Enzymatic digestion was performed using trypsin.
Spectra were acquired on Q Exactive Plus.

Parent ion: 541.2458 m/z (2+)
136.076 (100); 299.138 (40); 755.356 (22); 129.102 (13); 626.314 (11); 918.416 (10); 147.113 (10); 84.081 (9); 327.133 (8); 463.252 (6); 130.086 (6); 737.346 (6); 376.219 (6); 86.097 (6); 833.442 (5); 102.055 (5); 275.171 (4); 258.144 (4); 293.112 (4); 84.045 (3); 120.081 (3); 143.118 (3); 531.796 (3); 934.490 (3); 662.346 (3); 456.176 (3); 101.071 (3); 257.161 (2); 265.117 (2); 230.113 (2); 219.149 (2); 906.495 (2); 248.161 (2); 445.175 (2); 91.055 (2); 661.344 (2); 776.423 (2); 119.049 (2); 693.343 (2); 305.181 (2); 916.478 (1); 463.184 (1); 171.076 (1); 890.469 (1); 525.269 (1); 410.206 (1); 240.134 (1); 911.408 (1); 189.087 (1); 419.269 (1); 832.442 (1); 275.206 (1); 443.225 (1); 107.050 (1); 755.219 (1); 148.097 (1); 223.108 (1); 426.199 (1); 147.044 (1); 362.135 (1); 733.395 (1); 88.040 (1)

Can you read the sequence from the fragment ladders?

The 2+ precursor ion, m/z 541.2458, has neutral mass 1080.477 Da.

Series: y; read from: C-terminus; start: water plus a proton (19.018):
y1 147.113: +128.095 = K
y2 275.171: +128.058 = Q
y3 376.219: +101.048 = T
y4 463.252: +87.033 = S
y5 626.314: +163.062 = Y
y6 755.356: +129.042 = E
y7 918.416: +163.060 = Y
The whole peptide (MH+) lies 163.07 above the last y ion, matching Y

Take a proton (1.007) as the start and read the b series from the N-terminus:
b2 327.133: +326.126 = maybe Y + Y
b3 456.176: +129.043 = E

The peptide YYEYSTQK is the match, with a theoretical mass of 1080.476 Da.

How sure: 0.99
Fragment ions:
147.113	y1 +K
275.171	y2 +Q
376.219	y3 +T
463.252	y4 +S
626.314	y5 +Y
755.356	y6 +E
918.416	y7 +Y
327.133	b2 +YY
456.176	b3 +E
129.102	y1-H2O
130.086	y1-NH3
257.161	y2-H2O
258.144	y2-NH3
737.346	y6-H2O
299.138	a2
171.076	int ST-H2O
189.087	int ST
230.113	int TQ
265.117	int YE-CO
293.112	int YE
84.045	imm. E-H2O
84.081	imm. K-NH3
101.071	imm. Q
102.055	imm. E
136.076	imm. Y